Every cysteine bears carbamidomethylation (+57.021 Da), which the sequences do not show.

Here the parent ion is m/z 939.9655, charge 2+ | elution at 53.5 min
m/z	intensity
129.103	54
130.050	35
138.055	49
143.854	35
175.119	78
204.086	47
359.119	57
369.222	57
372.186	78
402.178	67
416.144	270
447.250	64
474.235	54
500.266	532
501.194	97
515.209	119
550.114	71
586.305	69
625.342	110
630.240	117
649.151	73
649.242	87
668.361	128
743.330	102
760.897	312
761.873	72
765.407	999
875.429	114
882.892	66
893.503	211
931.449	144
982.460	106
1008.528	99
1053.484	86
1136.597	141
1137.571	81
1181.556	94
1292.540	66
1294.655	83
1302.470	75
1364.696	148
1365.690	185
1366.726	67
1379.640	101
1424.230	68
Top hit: [+43.0058]-SNNGVDIQDKPPAPPMR (probable, 85%) or another sequence or form (unlikely, 15%)
Modified residues: carbamylation on the N-terminus; Calculated mass: 1877.9054 Da; Precursor mass error: +5.9 ppm; Matched intensity: 62%; Backbone bonds with an ion: 10 of 16; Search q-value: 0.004; Organism: Mus musculus; Measured neutral mass: 1877.916 Da
Peak annotations: 175.119: y1, 372.186: QDK internal, 447.250: y8²⁺, 500.266: y4, 625.342: y11²⁺, 630.240: b6, 668.361: y6, 743.330: b7, 760.897: y14²⁺, 765.407: y7, 893.503: y8, 931.449: precursor-NH3²⁺, 1008.528: y9, 1136.597: y10, 1364.696: y12, 1365.690: y12 M+1, 1379.640: b13

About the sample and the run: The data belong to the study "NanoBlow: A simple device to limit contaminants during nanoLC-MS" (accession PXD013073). The sample is from Mus musculus. The sample: material: brain tryptic digest; dose: 100 ng peptide injected. Cleavage enzyme: trypsin. Spectra from Q Exactive, fragmentation method HCD.